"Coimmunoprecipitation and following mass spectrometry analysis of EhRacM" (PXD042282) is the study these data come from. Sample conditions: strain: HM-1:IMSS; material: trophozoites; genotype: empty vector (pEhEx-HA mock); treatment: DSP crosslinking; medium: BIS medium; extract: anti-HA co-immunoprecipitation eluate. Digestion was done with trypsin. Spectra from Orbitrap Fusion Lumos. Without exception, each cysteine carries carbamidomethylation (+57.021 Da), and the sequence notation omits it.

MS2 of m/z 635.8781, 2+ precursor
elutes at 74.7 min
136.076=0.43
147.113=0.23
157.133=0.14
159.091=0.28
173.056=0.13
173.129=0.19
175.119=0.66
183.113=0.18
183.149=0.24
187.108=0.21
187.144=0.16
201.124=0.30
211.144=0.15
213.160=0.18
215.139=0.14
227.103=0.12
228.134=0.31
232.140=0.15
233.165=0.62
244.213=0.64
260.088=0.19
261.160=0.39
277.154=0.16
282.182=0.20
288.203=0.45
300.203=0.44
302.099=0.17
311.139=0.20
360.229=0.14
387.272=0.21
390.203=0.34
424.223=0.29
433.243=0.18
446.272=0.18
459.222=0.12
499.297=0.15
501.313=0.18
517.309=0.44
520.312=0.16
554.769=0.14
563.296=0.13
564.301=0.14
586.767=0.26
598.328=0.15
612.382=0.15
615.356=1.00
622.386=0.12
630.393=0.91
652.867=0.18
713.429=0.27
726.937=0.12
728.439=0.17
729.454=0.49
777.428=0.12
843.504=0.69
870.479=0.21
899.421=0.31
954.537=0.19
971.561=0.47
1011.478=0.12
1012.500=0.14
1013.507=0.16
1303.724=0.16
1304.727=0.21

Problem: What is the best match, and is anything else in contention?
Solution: LSVQNVIATIGR (0.99)

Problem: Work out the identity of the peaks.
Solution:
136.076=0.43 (?)
147.113=0.23 (?)
157.133=0.14 (?)
159.091=0.28 (?)
173.056=0.13 (?)
173.129=0.19 (a2)
175.119=0.66 (y1)
183.113=0.18 (b2-H2O)
183.149=0.24 (?)
187.108=0.21 (?)
187.144=0.16 (?)
201.124=0.30 (b2)
211.144=0.15 (?)
213.160=0.18 (?)
215.139=0.14 (?)
227.103=0.12 (?)
228.134=0.31 (?)
232.140=0.15 (y2)
233.165=0.62 (?)
244.213=0.64 (?)
260.088=0.19 (?)
261.160=0.39 (?)
277.154=0.16 (?)
282.182=0.20 (b3-H2O)
288.203=0.45 (?)
300.203=0.44 (?)
302.099=0.17 (?)
311.139=0.20 (?)
360.229=0.14 (?)
387.272=0.21 (?)
390.203=0.34 (?)
424.223=0.29 (?)
433.243=0.18 (?)
446.272=0.18 (y4)
459.222=0.12 (?)
499.297=0.15 (y5-H2O)
501.313=0.18 (?)
517.309=0.44 (y5)
520.312=0.16 (?)
554.769=0.14 (?)
563.296=0.13 (?)
564.301=0.14 (?)
586.767=0.26 (?)
598.328=0.15 (?)
612.382=0.15 (y6-H2O)
615.356=1.00 (?)
622.386=0.12 (?)
630.393=0.91 (y6)
652.867=0.18 (?)
713.429=0.27 (?)
726.937=0.12 (?)
728.439=0.17 (?)
729.454=0.49 (y7)
777.428=0.12 (?)
843.504=0.69 (y8)
870.479=0.21 (?)
899.421=0.31 (?)
954.537=0.19 (y9-NH3)
971.561=0.47 (y9)
1011.478=0.12 (?)
1012.500=0.14 (?)
1013.507=0.16 (?)
1303.724=0.16 (?)
1304.727=0.21 (?)
Probable second peptide in the scan: VGDDLRQDILTLQM[+15.9949]IR/3 at m/z 634.68, with 288.203 [y2], 563.296 [y4], 777.428 [y6], 899.421 [b8], 1012.500 [b9]